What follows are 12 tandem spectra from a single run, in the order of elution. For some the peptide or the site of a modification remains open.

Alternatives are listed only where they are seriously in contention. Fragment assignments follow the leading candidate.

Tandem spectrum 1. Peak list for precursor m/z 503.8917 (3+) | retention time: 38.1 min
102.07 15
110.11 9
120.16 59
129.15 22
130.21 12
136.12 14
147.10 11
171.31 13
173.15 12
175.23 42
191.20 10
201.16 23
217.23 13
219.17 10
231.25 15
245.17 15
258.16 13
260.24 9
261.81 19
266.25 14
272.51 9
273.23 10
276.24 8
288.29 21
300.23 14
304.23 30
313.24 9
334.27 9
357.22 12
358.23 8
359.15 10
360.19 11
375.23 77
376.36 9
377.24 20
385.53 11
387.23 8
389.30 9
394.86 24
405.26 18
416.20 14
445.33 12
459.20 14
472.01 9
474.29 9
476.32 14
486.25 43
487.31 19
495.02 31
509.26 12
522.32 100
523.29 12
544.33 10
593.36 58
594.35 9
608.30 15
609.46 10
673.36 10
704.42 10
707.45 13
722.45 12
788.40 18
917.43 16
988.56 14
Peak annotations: imm. H = 110.11; imm. F = 120.16; imm. Y = 136.12; y1 = 175.23; y4^2 = 261.81; b2 = 266.25; y2 = 304.23; y3-H2O = 357.22; y3 = 375.23; y3 isotope = 376.36; b6^2 = 394.86; b7^2 = 459.20; b8^2 = 495.02; y4 = 522.32; y4 isotope = 523.29; b4 = 544.33; y5 = 593.36; y5 isotope = 594.35; b5 = 673.36; y6 = 722.45; b6 = 788.40; b7 = 917.43
Best hit: KHYDEDEAFAER - very high, 99%
Monoisotopic mass: 1508.6532 Da; Precursor error: +0.1 ppm; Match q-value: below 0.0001; Precursor neutral mass: 1508.653 Da

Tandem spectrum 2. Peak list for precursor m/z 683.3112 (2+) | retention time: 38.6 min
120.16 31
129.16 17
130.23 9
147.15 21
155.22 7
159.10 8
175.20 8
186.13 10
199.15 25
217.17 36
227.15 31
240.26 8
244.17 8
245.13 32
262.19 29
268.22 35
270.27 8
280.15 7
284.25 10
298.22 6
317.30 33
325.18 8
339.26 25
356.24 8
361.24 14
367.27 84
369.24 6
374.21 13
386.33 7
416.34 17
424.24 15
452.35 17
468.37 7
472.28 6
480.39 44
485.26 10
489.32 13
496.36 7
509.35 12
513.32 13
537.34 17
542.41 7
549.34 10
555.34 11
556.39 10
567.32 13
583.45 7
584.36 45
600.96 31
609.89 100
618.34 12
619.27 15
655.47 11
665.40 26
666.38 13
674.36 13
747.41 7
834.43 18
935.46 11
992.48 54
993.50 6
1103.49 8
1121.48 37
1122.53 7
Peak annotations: y1-H2O = 129.16; y1 = 147.15; a2 = 217.17; b2-H2O = 227.15; y2-H2O = 244.17; b2 = 245.13; y2 = 262.19; b3-H2O = 356.24; y3 = 361.24; b3 = 374.21; y8^2 = 468.37; y4-NH3 = 472.28; y4 = 489.32; y11-H2O^2 = 600.96; y11^2 = 609.89; y5 = 618.34; b6 = 619.27; precursor-H2O^2 = 674.36; y6 = 747.41; y7 = 834.43; y8 = 935.46; y9 = 992.48; y9 isotope = 993.50; y10-H2O = 1103.49; y10 = 1121.48; y10 isotope = 1122.53
Best hit: FPEGTSEEQVDK - very high, 99%
Monoisotopic mass: 1364.6096 Da; Precursor error: -1.3 ppm; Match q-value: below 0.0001; Precursor neutral mass: 1364.608 Da

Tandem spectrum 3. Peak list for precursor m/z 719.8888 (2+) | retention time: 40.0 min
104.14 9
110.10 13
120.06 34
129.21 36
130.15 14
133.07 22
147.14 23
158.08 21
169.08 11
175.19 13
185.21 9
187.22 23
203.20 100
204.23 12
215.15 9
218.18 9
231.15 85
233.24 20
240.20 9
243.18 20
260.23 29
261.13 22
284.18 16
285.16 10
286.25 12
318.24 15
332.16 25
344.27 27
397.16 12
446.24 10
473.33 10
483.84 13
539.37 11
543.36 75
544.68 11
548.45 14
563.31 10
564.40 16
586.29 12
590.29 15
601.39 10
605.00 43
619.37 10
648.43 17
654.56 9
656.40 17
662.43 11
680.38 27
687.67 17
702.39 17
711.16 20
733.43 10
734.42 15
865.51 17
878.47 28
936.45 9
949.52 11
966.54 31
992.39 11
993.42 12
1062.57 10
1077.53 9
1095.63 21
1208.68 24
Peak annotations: imm. H = 110.10; y1-H2O = 129.21; y1 = 147.14; a2 = 203.20; b2 = 231.15; y2-NH3 = 243.18; y2 = 260.23; b3 = 344.27; y4 = 446.24; b4 = 473.33; y9^2 = 483.84; y5 = 543.36; y10^2 = 548.45; y11^2 = 605.00; y12^2 = 654.56; y6-H2O = 662.43; y6 = 680.38; precursor-H2O^2 = 711.16; y8 = 865.51; b8-H2O = 878.47; y9-NH3 = 949.52; y9 = 966.54; b9 = 993.42; y10 = 1095.63; y11 = 1208.68
Best hit: MVLETGKHPGELK - very high, 99%
Monoisotopic mass: 1437.7650 Da; Precursor error: -1.3 ppm; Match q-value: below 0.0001; Precursor neutral mass: 1437.763 Da

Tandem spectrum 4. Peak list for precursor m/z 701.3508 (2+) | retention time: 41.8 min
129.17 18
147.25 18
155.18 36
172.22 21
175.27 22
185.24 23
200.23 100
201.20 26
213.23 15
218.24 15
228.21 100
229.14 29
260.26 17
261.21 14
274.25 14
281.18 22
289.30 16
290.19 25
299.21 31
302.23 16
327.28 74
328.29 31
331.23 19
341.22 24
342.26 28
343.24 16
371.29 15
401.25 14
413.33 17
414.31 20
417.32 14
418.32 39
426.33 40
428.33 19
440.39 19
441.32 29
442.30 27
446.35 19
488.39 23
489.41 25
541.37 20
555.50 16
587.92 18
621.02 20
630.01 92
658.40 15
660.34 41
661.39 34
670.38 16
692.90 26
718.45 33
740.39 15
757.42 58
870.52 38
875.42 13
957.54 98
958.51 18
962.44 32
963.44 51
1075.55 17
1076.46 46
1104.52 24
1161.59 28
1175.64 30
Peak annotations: y1 = 175.27; a2 = 200.23; b2 = 228.21; y2 = 290.19; a3 = 299.21; b3 = 327.28; b4 = 440.39; y11^2 = 587.92; y6 = 660.34; y8 = 875.42; y9 = 962.44; y10 = 1075.55
Best hit: NIVISSQPGTDDR - very high, 99%
Monoisotopic mass: 1400.6896 Da; Precursor error: -1.8 ppm; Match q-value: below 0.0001; Precursor neutral mass: 1400.687 Da

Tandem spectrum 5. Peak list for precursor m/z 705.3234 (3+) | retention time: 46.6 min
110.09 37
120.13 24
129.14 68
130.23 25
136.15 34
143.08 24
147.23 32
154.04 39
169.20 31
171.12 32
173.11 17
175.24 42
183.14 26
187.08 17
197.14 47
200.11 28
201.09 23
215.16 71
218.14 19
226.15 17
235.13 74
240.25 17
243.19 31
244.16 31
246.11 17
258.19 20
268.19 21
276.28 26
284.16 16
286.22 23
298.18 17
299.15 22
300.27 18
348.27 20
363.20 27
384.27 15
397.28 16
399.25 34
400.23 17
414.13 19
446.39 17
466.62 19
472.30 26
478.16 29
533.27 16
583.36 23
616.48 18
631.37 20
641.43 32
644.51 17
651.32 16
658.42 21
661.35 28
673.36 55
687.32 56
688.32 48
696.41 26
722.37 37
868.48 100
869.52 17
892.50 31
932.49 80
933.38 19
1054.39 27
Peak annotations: imm. F = 120.13; y1-H2O = 129.14; imm. Y = 136.15; y1 = 147.23; y2-NH3 = 187.08; b2 = 235.13; b5 = 583.36; b6 = 696.41
Best hit: FSFSNIEYYWITM[+15.9949]PDGK - low, 60%
Precursor neutral mass: 2112.948 Da

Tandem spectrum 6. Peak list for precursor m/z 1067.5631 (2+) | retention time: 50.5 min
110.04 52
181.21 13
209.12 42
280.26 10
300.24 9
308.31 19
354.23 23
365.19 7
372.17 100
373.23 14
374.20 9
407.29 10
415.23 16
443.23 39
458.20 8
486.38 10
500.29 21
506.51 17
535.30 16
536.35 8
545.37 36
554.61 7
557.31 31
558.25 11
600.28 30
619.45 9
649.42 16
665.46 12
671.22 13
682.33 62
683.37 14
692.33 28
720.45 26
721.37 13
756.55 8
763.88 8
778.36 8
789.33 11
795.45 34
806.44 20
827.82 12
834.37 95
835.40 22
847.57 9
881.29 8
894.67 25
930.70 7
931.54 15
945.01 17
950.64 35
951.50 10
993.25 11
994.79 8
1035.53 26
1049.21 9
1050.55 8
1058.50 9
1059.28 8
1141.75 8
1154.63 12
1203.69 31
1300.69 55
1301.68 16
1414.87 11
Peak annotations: imm. H = 110.04; b3-H2O = 354.23; b3 = 372.17; b3 isotope = 373.23; a4 = 415.23; b4 = 443.23; b5 = 500.29; y5 = 545.37; b6 = 557.31; b6 isotope = 558.25; y6 = 682.33; y6 isotope = 683.37; a7 = 692.33; b7 = 720.45; b7 isotope = 721.37; y7-NH3 = 778.36; y7 = 795.45; a8 = 806.44; b8 = 834.37; b8 isotope = 835.40; b17^2 = 881.29; y8 = 894.67; b9 = 931.54; b18^2 = 945.01; y18^2 = 950.64; precursor-H2O^2 = 1058.50; y11 = 1203.69; y12 = 1300.69; y12 isotope = 1301.68; y13 = 1414.87
Best hit: YAHAGGYNPPIVVIHGNQVK - very high, 99%
Monoisotopic mass: 2133.1120 Da; Precursor error: -0.1 ppm; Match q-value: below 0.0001; Precursor neutral mass: 2133.112 Da

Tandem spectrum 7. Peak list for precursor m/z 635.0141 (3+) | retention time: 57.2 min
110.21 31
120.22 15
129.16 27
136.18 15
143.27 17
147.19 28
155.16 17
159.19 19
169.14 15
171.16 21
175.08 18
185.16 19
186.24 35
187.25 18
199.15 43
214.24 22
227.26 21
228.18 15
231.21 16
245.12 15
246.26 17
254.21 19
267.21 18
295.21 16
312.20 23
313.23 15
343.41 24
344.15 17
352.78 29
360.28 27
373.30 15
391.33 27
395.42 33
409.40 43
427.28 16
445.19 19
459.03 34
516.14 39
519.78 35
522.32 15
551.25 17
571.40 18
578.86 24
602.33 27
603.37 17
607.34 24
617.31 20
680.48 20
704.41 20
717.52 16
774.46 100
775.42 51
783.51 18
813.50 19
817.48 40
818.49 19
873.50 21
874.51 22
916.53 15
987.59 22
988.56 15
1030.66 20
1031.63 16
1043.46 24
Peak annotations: imm. F = 120.22; y1 = 175.08; b2 = 185.16; b7 = 717.52
Best hit: IALSAFNVIGVSQDIAER - moderate, 65%
Precursor neutral mass: 1902.020 Da

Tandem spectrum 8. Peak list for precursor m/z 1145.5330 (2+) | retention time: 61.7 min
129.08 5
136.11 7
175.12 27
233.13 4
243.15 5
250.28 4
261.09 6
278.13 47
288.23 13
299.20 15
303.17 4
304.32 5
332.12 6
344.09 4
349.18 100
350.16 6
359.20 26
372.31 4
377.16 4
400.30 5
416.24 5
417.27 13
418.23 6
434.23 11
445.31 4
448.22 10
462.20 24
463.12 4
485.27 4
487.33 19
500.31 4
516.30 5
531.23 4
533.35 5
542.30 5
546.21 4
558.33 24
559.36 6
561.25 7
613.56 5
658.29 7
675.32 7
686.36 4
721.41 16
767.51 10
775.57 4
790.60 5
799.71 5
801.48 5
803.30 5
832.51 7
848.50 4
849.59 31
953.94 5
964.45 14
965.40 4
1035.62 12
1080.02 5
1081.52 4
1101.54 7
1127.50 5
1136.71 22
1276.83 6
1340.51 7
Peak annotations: y1 = 175.12; b2-NH3 = 261.09; b2 = 278.13; y2 = 288.23; b3-NH3 = 332.12; b3 = 349.18; b3 isotope = 350.16; y3 = 359.20; a4 = 434.23; b4-NH3 = 445.31; b4 = 462.20; b4 isotope = 463.12; y4 = 487.33; a5 = 533.35; y5 = 558.33; y5 isotope = 559.36; b5 = 561.25; b6-NH3 = 658.29; b6 = 675.32; y6 = 721.41; b7 = 803.30; y7-NH3 = 832.51; y7 = 849.59; y8 = 964.45; y8 isotope = 965.40; y9 = 1035.62
Best hit: YNAIVNQM[+15.9949]GM[+15.9949]TADQYAQALR - very high, 99%
Monoisotopic mass: 2289.0518 Da; Precursor error: -0.2 ppm; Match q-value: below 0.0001; Precursor neutral mass: 2289.051 Da

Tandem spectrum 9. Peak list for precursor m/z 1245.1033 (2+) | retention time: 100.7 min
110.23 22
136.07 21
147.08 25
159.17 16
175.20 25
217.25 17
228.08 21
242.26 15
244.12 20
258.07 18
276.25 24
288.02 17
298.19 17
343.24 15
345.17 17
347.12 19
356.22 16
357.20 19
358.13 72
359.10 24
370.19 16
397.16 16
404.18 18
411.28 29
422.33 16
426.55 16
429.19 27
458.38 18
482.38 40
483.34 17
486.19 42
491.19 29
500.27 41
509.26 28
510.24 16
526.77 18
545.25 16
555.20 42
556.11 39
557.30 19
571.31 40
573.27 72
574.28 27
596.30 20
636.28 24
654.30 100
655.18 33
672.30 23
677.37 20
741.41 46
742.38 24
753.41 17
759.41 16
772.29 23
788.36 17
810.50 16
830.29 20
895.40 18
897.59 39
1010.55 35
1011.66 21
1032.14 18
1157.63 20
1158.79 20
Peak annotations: y1 = 147.08; imm. W = 159.17; y2 = 276.25; y3 = 347.12; b3 = 358.13; b3 isotope = 359.10; b4 = 486.19; a5 = 545.25; b5-H2O = 555.20; b5 = 573.27; b5 isotope = 574.28; b6 = 759.41; b7 = 830.29
Best hit: [-17.0265]-QVM[+15.9949]QSWADAEWFLNRPALAEK - very high, 98%
Monoisotopic mass: 2488.1845 Da; Precursor error: +3.0 ppm; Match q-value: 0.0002; Precursor neutral mass: 2488.192 Da

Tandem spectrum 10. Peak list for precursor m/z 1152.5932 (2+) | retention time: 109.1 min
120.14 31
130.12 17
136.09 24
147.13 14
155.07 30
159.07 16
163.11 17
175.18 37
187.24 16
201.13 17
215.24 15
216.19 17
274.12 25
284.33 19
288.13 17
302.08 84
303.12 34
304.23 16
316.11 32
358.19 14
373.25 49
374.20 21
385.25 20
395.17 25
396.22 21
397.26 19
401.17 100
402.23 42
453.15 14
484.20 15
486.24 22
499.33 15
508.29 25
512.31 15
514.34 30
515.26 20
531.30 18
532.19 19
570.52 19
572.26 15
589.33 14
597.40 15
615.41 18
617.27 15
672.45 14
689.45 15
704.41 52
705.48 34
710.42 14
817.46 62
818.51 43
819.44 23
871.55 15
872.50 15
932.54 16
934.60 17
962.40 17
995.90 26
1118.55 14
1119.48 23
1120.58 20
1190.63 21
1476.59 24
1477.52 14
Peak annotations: imm. F = 120.14; imm. Y = 136.09; y1 = 175.18; a2 = 288.13; b2 = 316.11; a3 = 385.25; y3 or b3-H2O = 395.17; y4 = 508.29; y5-H2O or a5 = 589.33; b5 = 617.27; y6 = 704.41; y7 = 817.46; y8 = 932.54; y9 = 1118.55
Best hit: WEPGFVITGQAWDLPVLGYR - high, 90%
Monoisotopic mass: 2303.1739 Da; Precursor error: -0.9 ppm; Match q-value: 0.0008; Precursor neutral mass: 2303.172 Da

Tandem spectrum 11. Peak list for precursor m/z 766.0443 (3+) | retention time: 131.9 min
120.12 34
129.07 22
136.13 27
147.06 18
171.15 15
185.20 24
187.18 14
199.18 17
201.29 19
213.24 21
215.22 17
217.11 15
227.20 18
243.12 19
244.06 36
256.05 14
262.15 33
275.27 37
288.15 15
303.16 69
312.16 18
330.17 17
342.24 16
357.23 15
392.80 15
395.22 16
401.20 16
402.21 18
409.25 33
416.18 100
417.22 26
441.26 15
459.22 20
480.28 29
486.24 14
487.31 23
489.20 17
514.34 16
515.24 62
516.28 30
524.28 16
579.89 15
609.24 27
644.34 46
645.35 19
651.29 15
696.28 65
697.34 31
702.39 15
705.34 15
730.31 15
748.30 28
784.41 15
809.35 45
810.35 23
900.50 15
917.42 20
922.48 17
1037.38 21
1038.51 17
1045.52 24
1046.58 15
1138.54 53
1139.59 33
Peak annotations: y3^2 = 201.29; a2 = 217.11; b2-H2O = 227.20; y2 = 288.15; y3 = 401.20; y4 = 514.34; y9^2 = 579.89; a7 = 748.30; y7-NH3 = 900.50; y7 or y15^2 = 917.42; b10 = 1138.54; b10 isotope = 1139.59
Best hit: LMSMQGQAC[+57.0215]MQLSRC[+57.0215]ILLR - moderate, 65%; or TDEWLQPAC[+57.0215]NQM[+15.9949]YRVLKK - very low, 5%
Different peptides fit this precursor.
Precursor neutral mass: 2295.111 Da

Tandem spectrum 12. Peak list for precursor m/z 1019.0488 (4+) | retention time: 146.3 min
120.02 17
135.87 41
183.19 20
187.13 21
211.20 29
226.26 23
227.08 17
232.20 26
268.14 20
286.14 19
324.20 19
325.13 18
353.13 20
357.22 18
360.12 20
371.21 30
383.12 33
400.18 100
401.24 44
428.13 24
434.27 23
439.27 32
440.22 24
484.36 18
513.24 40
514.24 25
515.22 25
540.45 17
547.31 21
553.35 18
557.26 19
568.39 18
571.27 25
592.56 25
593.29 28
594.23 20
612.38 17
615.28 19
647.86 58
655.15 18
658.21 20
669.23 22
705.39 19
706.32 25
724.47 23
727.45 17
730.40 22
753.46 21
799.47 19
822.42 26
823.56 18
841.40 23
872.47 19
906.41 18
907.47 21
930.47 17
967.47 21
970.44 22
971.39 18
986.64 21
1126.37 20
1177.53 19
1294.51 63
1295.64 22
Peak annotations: a2 = 187.13; y2 = 232.20; b3-H2O = 268.14; b3 = 286.14; a4 = 371.21; y4-NH3 = 383.12; y4 = 400.18; y5 = 513.24; b6-H2O = 553.35; b6 = 571.27; y6 = 612.38; y13^2 = 647.86; y7 = 727.45; b8-H2O = 753.46; y8 = 841.40; b9 = 872.47; b10-H2O = 967.47; y9 = 970.44; y13 = 1294.51; y13 isotope = 1295.64
Best hit: ITALGDTVTIQALSDNGASLLPLLDTALPAGVENDVLPAGR isolated at M+1 - high, 90%
Monoisotopic mass: 4071.1740 Da; Precursor neutral mass: 4072.166 Da (M+1 peak)

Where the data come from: Proteolysis was carried out with trypsin. The peptides were measured on Orbitrap Fusion Lumos. The fragment scans are low resolution (about ±0.5 m/z).